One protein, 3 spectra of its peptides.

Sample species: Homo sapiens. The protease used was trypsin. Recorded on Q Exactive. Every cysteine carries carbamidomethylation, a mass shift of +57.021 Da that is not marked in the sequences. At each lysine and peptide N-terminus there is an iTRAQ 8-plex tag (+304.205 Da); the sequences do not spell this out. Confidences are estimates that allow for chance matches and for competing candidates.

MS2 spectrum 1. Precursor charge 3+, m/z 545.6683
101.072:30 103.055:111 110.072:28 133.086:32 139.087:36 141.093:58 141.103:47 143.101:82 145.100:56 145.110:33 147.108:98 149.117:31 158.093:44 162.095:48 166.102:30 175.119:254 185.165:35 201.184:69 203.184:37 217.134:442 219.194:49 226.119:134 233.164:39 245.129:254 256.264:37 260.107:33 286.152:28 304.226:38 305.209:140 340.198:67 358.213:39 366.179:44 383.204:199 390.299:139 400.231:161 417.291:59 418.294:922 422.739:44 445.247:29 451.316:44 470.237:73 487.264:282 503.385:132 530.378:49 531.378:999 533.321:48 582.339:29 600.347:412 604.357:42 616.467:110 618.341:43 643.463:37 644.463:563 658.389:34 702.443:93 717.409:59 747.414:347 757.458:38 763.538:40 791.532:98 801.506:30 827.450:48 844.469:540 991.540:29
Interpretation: LLLFPFLSPQR (0.99)
Ions assigned:
531.378,b(2)
418.294,b(1)
644.463,b(3)
844.469,y(7)
217.134,internal-FP-CO
600.347,y(5)
747.414,y(6)
487.264,y(4)
175.119,y(1)
245.129,internal-FP
383.204,y(3)-NH3
400.231,y(3)
390.299,a(1)
226.119,internal-PQ
503.385,a(2)
616.467,a(3)
791.532,b(4)
470.237,y(4)-NH3
827.450,y(7)-NH3
422.739,y(7)(2+)
158.093,y(1)-NH3
763.538,a(4)
358.213,internal-LFP
101.072,immonium Q
582.339,y(5)-H2O
445.247,internal-PFLS
991.540,y(8)
286.152,y(2)-NH3

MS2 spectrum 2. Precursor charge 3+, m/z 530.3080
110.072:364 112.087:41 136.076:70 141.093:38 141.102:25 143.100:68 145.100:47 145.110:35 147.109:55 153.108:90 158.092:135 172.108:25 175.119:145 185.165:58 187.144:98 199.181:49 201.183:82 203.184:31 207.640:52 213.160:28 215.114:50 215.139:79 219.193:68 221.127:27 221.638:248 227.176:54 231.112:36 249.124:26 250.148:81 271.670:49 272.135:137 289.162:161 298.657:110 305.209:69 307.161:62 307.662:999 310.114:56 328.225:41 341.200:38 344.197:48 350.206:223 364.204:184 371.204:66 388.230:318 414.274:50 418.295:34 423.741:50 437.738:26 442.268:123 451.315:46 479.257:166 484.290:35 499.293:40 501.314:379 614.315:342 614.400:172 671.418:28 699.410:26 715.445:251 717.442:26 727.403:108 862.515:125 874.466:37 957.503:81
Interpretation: HGDIFTILVGGR (0.99)
Ions assigned:
307.662,b(3)(2+)
501.314,y(5)
110.072,immonium H
614.315,b(3)
388.230,y(4)
715.445,y(7)
221.638,b(1)(2+)
364.204,b(4)(2+)
614.400,y(6)
479.257,b(6)-H2O(2+)
289.162,y(3)
175.119,y(1)
272.135,y(3)-NH3
158.092,y(1)-NH3
862.515,y(8)
442.268,b(1)
298.657,b(3)-H2O(2+)
727.403,b(4)
187.144,internal-TI-CO
250.148,b(2)(2+)
957.503,b(6)-H2O
215.139,internal-TI
305.209,whole tag
371.204,y(4)-NH3
185.165,internal-LV-CO
227.176,internal-IL
215.114,y(2)-NH3
414.274,a(1)
199.181,internal-IL-CO
112.087,immonium R-NH3
328.225,internal-TIL
499.293,b(2)
874.466,b(5)
231.112,internal-FT-H2O
484.290,y(5)-NH3
213.160,internal-LV
221.127,internal-FT-CO
249.124,internal-FT
699.410,a(4)
437.738,b(5)(2+)

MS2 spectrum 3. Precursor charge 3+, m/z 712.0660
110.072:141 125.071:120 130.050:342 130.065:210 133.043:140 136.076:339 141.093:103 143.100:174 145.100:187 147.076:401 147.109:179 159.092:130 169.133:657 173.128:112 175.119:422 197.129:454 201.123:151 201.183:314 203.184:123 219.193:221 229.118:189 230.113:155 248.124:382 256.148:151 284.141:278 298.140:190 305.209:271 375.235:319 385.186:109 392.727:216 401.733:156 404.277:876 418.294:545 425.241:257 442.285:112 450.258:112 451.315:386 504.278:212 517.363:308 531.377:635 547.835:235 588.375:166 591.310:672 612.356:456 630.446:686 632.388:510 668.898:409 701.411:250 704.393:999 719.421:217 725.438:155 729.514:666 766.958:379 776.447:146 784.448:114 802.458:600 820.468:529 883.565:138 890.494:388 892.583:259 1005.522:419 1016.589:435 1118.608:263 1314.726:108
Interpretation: VLDSTPVLDSVLSESLR (0.99)
Ions assigned:
704.393,y(6)
404.277,b(1)
591.310,y(5)
802.458,b(5)-H2O
820.468,b(5)
632.388,b(3)
1016.589,b(7)
175.119,y(1)
1005.522,y(9)
890.494,y(8)
375.235,y(3)
517.363,b(2)
1118.608,y(10)
425.241,internal-PVLD
701.411,b(4)-H2O
719.421,b(4)
504.278,y(4)
1314.726,y(12)

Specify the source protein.
Prostacyclin synthase (PTGIS, Q16647).

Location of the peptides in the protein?
HGDIFTILVGGR (61-72), VLDSTPVLDSVLSESLR (334-350), LLLFPFLSPQR (383-393).

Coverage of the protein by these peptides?
40 of 500 residues covered (8%).